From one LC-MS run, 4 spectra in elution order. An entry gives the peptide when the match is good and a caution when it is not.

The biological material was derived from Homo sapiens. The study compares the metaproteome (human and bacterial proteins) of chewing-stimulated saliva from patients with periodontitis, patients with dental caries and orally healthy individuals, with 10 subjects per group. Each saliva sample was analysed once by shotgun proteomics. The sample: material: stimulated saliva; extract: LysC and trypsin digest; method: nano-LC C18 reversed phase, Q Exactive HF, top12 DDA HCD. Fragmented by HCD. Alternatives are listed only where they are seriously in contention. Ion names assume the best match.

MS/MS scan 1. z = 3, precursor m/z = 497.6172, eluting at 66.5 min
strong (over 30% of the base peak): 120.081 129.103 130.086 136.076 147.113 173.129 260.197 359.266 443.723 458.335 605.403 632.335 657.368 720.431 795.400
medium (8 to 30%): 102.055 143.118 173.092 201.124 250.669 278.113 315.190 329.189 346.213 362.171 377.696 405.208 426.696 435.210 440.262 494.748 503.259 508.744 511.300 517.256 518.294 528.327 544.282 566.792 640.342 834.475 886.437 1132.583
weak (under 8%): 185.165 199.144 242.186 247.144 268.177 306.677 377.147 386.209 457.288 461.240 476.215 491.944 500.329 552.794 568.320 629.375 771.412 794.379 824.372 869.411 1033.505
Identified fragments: 147.113 (y1), 260.197 (y2), 120.081 (immonium F), 130.086 (y1-NH3), 129.103 (y1-H2O), 359.266 (y3), 443.723 (b8²⁺), 458.335 (y4), 657.368 (b6), 605.403 (y5), 720.431 (y6), 834.475 (y7), 528.327 (b5), 886.437 (b8), 511.300 (b5-NH3), 102.055 (immonium E), 508.744 (b9-NH3²⁺), 517.256 (b9²⁺), 362.171 (internal DFV), 173.092 (internal TA), 640.342 (b6-NH3), 566.792 (b10²⁺), 329.189 (b6²⁺), 346.213 (internal FVV), 440.262 (b4-NH3), 1132.583 (b10), 377.696 (b7-NH3²⁺), 435.210 (b8-NH3²⁺), 461.240 (internal DFVV), 500.329 (a5), 457.288 (b4), 1033.505 (b9), 247.144 (internal FV), 268.177 (b2-NH3), 629.375 (a6), 869.411 (b8-NH3), 199.144 (internal VV), 386.209 (b7²⁺), 476.215 (internal NDFV), 242.186 (y2-H2O), 771.412 (b7), 491.944 (prec-NH3³⁺), 377.147 (internal NDF)
Best candidate: KRTAAENDFVVLK - secure
Calculated monoisotopic mass: 1489.8253 Da | Source protein: Keratin, type II cytoskeletal 4 (KRT4, P19013) | Species: Homo sapiens

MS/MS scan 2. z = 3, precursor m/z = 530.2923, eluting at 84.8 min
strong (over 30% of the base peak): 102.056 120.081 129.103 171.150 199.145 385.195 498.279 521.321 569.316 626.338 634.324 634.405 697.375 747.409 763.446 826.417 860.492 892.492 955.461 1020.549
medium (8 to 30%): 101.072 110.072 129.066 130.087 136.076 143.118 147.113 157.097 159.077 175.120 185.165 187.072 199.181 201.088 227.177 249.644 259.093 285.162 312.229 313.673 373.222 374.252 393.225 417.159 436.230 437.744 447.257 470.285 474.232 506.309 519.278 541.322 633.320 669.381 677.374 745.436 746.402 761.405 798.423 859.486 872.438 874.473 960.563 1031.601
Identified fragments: 626.338 (b6), 521.321 (y4), 697.375 (b7), 634.405 (y5), 129.103 (y1-H2O), 385.195 (b3), 763.446 (y6), 826.417 (b8), 955.461 (b9), 102.056 (immonium E), 498.279 (b4), 120.081 (immonium F), 892.492 (y7), 1020.549 (y9), 569.316 (b5), 374.252 (y3), 669.381 (a7), 101.072 (internal AG-CO), 147.113 (y1), 249.644 (b4²⁺), 470.285 (a4), 373.222 (y6-H2O²⁺), 437.744 (y7-H2O²⁺), 798.423 (a8), 259.093 (internal EE), 541.322 (a5), 285.162 (b5²⁺), 129.066 (internal AG), 745.436 (y6-H2O), 874.473 (y7-H2O), 130.087 (y1-NH3), 201.088 (internal AE), 313.673 (b6²⁺)
Best candidate: RNNLAGAEELFARK - secure
Calculated monoisotopic mass: 1587.8481 Da | Source protein: Clathrin heavy chain 1 (CLTC, Q00610) | Species: Homo sapiens

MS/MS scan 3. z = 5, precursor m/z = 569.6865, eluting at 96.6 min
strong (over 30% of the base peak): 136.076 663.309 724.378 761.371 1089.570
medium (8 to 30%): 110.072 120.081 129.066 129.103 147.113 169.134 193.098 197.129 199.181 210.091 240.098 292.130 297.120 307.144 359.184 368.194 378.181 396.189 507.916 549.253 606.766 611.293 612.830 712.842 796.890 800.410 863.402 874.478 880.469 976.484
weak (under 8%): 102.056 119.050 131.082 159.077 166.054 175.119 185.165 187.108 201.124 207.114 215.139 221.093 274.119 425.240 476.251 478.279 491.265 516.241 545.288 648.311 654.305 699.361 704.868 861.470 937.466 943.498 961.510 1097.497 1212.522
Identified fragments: 136.076 (immonium Y), 761.371 (y13²⁺), 663.309 (y11²⁺), 1089.570 (b11), 507.916 (y13³⁺), 169.134 (internal PV-CO), 611.293 (y5-NH3), 129.103 (y1-H2O), 712.842 (y12²⁺), 197.129 (internal PV), 193.098 (internal GY-CO), 307.144 (y2), 378.181 (y3), 110.072 (immonium H), 606.766 (y10²⁺), 147.113 (y1), 199.181 (a2), 874.478 (b8), 796.890 (y14²⁺), 549.253 (y9²⁺), 129.066 (internal AG), 292.130 (internal AGY), 800.410 (y7), 221.093 (internal GY), 159.077 (internal SA), 545.288 (b11²⁺), 131.082 (internal SA-CO), 491.265 (y4), 937.466 (y8), 943.498 (b9-H2O), 1097.497 (y9), 425.240 (internal PVLD), 201.124 (internal IS), 1212.522 (y10), 654.305 (y11-H2O²⁺), 478.279 (b4), 961.510 (b9), 699.361 (y6)
Best candidate: ILNHPGQ[Deamidated]ISAGYAPVLDC[Carbamidomethyl]HTAHIAC[Carbamidomethyl]K - probable or ILN[Deamidated]HPGQISAGYAPVLDC[Carbamidomethyl]HTAHIAC[Carbamidomethyl]K - outside chance
Same sequence; the site is what is uncertain.
Calculated monoisotopic mass: 2843.3847 Da | Source protein: Elongation factor 1-alpha 1 (EEF1A1, P68104) | Species: Homo sapiens

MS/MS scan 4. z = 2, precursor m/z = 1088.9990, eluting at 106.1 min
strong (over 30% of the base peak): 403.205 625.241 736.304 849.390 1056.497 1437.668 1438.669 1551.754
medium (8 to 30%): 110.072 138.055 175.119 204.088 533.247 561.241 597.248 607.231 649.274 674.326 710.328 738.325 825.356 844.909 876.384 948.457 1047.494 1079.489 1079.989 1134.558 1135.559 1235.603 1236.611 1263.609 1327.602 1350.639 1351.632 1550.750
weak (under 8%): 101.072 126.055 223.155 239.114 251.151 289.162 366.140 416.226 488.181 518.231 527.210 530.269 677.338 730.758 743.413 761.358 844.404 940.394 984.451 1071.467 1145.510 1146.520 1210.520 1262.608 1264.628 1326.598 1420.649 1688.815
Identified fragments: 1437.668 (y13), 736.304 (y6), 403.205 (y3), 849.390 (y7), 948.457 (y8), 1236.611 (y11 iso1), 1235.603 (y11), 1550.750 (y14), 1351.632 (y12 iso1), 1079.989 (prec-H2O²⁺), 110.072 (immonium H), 649.274 (y5), 175.119 (y1), 710.328 (y13-H2O²⁺), 1350.639 (y12), 1134.558 (y10), 1420.649 (y13-NH3), 844.404 (y15²⁺), 518.231 (y4), 101.072 (a1), 289.162 (y2)
Best candidate: QMQ[Deamidated]THISDTSVVLSMDNNR - favoured or QMQTHISDTSVVLSMDNNR via the M+1 peak - outside chance or Q[Deamidated]MQTHISDTSVVLSMDNNR - outside chance